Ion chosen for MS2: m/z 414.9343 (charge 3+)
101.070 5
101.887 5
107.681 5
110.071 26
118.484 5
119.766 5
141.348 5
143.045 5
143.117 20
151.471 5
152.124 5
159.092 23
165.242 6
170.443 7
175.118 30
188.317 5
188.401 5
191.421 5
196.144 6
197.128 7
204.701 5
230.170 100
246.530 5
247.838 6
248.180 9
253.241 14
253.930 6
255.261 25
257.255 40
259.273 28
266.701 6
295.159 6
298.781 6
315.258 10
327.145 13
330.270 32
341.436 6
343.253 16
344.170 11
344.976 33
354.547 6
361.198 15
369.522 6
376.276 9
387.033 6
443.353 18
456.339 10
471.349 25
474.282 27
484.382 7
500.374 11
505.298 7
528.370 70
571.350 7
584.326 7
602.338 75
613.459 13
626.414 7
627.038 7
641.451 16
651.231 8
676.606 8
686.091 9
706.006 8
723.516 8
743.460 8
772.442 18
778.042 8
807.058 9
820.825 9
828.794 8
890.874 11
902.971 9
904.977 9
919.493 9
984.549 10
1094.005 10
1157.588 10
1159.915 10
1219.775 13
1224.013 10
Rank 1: K[TMT6plex]LGIQIWR
Reliability: probable
Mods: a TMT 6/10/11-plex tag on K1 | Monoisotopic mass: 1241.7811 Da | Mass error: -0.0 ppm | Share of listed intensity explained: 45% | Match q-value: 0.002 | Protein match: Actin-modulator (MGAL_10B002664, A0A8B6D0L8) | Protein positions: 45-52 | Taxon: Mytilus galloprovincialis
Annotation: y1 = 175.118, y2 = 361.198, y3 = 474.282, y4 = 602.338, y6 = 772.442, b2 = 471.349, b3 = 528.370, b4 = 641.451, y2-NH3 = 344.170, y4-H2O = 584.326, a1 = 330.270, a2 = 443.353, a3 = 500.374, a4 = 613.459, imm. Q = 101.070, imm. W = 159.092, whole tag = 230.170

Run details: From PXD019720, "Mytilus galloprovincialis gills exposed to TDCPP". Organism: Mytilus galloprovincialis. Conditions of this sample: run type: fraction series; material: gills; mixed conditions: control, solvent control (acetone) and TDCPP 10 µg/L at 7 and 28 days; extract: high pH reversed-phase peptide fraction; fraction: fraction 8. Proteins were subjected to digestion with trypsin. Spectra were acquired on LTQ Orbitrap Elite.